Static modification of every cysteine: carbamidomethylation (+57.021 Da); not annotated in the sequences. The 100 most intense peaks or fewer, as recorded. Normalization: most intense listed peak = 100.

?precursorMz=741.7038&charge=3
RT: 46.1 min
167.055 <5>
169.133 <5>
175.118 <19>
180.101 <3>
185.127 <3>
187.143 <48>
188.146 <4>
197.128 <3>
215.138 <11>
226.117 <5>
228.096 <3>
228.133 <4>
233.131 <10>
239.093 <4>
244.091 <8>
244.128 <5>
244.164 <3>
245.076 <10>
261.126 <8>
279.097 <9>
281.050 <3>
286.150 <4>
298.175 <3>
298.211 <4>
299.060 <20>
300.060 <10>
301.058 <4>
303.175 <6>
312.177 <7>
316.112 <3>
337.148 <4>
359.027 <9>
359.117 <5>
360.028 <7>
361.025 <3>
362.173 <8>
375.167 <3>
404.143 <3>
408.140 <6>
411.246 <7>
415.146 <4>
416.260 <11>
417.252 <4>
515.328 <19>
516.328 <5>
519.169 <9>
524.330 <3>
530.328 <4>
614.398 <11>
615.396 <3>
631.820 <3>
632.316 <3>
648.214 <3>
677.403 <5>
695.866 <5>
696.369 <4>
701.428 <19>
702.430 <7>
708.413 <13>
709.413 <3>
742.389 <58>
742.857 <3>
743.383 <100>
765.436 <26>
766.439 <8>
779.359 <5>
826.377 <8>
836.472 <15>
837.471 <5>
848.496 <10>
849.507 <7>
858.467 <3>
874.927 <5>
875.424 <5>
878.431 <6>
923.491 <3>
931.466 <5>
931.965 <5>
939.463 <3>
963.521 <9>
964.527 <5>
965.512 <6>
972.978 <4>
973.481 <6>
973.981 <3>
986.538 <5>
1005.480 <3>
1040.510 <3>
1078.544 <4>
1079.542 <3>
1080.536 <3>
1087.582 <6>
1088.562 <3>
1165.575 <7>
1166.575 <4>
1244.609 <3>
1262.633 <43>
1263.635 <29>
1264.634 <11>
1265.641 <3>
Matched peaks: 175.118: y1+, 187.143: a2+, 188.146: a2+ M+1, 197.128: b2-H2O+, 215.138: b2+, 286.150: y2-NH3+, 298.175: b3-CH4SO+, 303.175: y2+, 359.117: internal NED, 362.173: b3+, 375.167: internal M[Oxidation]LN, 415.146: internal PSDD, 416.260: y3+, 515.328: y4+, 516.328: y4+ M+1, 614.398: y5+, 615.396: y5+ M+1, 631.820: y11++, 632.316: y11++ M+1, 695.866: y12++, 696.369: y12++ M+1, 701.428: y6+, 702.430: y6+ M+1, 848.496: y7+, 874.927: y15++, 875.424: y15++ M+1, 931.466: y16++, 931.965: y16++ M+1, 963.521: y8+, 964.527: y8+ M+1, 1040.510: b9-H2O+, 1078.544: y9+, 1079.542: y9+ M+1, 1165.575: y10+, 1166.575: y10+ M+1, 1262.633: y11+, 1263.635: y11+ M+1, 1264.634: y11+ M+2, 1265.641: y11+ M+3
Hits:
1. TLM[Oxidation]LNEDKPSDDFSVVLQR	99%
Modifications: oxidation on M3; Elemental formula: C95H155N25O34S; Theoretical neutral mass: 2222.0889 Da; Mass error: +0.3 ppm; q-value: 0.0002; Protein match: Sarcalumenin (SRL, F1RK48); Protein's organism: Sus scrofa; Precursor neutral mass: 2222.090 Da; Stretches of unproven order: T1-L2, N5-D7

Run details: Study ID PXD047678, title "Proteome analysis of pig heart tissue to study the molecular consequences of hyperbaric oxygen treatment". The sample was obtained from Sus scrofa domesticus. The study asks whether oxygen availability controls OXPHOS enzyme assembly and activity in subsarcolemmal and interfibrillar cardiac mitochondria. Piglets were ventilated under normobaric (control) or hyperbaric hyperoxic (HBO) conditions for 240 min. This dataset is a full tissue proteome of heart tissue, split into a Triton-insoluble myofilament pellet and a soluble supernatant, used to check for general tissue remodeling. Conditions of this sample: material: heart tissue (left ventricle); treatment: control (normobaric ventilation); extract: Triton X-100 insoluble pellet (myofilaments). Peptides were produced with trypsin as the protease. The mass spectrometer used was Q Exactive, with HCD as the fragmentation method.